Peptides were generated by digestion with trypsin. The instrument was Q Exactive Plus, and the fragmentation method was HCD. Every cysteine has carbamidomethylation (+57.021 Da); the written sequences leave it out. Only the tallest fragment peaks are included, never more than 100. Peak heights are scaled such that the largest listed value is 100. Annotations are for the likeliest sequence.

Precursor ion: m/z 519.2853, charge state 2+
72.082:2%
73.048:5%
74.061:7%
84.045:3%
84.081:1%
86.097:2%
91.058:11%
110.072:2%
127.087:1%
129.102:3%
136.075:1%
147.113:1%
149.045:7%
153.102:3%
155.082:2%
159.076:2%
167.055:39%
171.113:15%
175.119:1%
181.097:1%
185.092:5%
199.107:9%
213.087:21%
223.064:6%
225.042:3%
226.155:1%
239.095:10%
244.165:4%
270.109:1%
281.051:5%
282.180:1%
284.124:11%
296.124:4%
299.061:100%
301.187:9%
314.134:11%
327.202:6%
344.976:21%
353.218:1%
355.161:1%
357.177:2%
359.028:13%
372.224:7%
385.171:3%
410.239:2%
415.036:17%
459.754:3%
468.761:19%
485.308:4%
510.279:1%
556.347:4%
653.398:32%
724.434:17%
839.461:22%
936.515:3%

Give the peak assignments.
y1 +K = 147.11, y2 +P = 244.17, y3 +G = 301.19, y4 +A = 372.22, y5 +L = 485.31, y6 +A = 556.35, y7 +P = 653.40, y7^2 = 327.20, y8 +A = 724.43, y9 +D = 839.46, y10 +P = 936.52, y10^2 = 468.76, b2 +TP = 199.11, b3 +D = 314.13, b4 +A = 385.17, y1-H2O = 129.10, y2-H2O = 226.16, y10-H2O^2 = 459.75, b2-H2O = 181.10, b3-H2O = 296.12, a1 = 74.06, a2 = 171.11, a4 = 357.18, precursor-H2O^2 = 510.28, int(PAL) = 282.18, int(PDA) = 284.12, int(APAL) = 353.22, int(DAPA) = 355.16, int(PALAG) = 410.24, K-NH3 immonium = 84.08, L/I immonium = 86.10

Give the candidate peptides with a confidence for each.
- TPDAPALAGPK | high, 99%

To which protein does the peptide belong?
Peptidase, M16 family (CCNA_02721, A0A0H3CCX1), residues 43 to 53.